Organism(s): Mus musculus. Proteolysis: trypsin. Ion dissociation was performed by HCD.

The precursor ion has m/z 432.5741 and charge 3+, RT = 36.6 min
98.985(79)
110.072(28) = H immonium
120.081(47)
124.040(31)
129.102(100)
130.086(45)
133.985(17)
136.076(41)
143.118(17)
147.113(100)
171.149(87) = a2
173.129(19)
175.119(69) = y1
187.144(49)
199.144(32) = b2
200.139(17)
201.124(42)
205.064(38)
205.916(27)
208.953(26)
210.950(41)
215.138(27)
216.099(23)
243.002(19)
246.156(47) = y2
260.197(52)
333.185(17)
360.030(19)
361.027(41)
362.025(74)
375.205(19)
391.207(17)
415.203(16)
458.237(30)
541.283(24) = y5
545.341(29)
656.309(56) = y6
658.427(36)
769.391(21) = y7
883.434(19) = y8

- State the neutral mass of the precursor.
  The calculation (m/z − 1.00728) × 3 returns 1294.700 Da.

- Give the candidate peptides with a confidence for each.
  VVITNLN[+0.9840]GHTAR
Confidence in the match: 99%
Other contenders: none